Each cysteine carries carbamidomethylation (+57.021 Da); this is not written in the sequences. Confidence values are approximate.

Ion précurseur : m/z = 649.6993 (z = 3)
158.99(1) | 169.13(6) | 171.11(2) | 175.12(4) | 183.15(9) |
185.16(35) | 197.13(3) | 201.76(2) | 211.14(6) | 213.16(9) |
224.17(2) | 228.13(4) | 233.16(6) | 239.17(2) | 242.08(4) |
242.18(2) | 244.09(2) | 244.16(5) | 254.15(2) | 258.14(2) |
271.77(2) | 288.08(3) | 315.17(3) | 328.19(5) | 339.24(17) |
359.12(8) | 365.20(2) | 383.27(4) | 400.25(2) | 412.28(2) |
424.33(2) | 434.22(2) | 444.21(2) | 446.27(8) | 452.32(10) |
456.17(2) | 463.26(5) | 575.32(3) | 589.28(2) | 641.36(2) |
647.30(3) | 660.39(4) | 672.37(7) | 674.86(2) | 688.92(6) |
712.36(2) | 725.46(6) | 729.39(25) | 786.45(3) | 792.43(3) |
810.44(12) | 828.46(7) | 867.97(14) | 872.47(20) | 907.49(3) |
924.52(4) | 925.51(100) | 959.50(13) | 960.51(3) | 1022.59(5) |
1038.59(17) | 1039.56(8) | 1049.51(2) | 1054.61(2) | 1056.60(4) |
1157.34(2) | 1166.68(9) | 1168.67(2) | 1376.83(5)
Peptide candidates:
- VLDS(fo)GAPIKIPVGPETLGR (85%)
- another sequence or form (15%)
PTMs: formylation on S4 | Elemental formula: C87H147N23O27 | Calculated monoisotopic mass: 1946.0837 Da | Precursor error: -3.9 ppm | Share of listed intensity explained: 72% | Bonds covered: 13 of 18 | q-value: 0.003 | Protein match: ATP synthase F(1) complex subunit beta, mitochondrial (ATP5F1B, P06576) | Measured neutral mass: 1946.076 Da
Assignments: 925.51 y9 | 185.16 a2 | 729.39 y7 | 339.24 internal-PIK | 1038.59 y10 | 867.97 y17++ | 810.44 y8-H2O | 452.32 internal-PIKI | 183.15 internal-PI-CO | 213.16 b2 | 1166.68 y11 | 359.12 internal-DS(fo)GA | 446.27 y4 | 672.37 y6 | 828.46 y8 | 169.13 internal-PV-CO | 211.14 internal-PI | 688.92 y13++ | 463.26 y9++ | 1022.59 b10 | 1376.83 y13 | 328.19 b3 | 924.52 y18++ | 175.12 y1 | 575.32 y5 | 197.13 internal-PV | 288.08 internal-DS(fo)G | 712.36 y7-NH3 | 171.11 internal-LG | 365.20 y7++ | 244.09 internal-S(fo)GA | 254.15 internal-PVG

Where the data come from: The biological material was derived from Homo sapiens. Recorded for this sample: material: retinal pigment epithelium, organelle-enriched fraction; clinical group: no AMD (Minnesota Grading System stage 1). The proteins were cleaved with trypsin. Run on Orbitrap Fusion Lumos.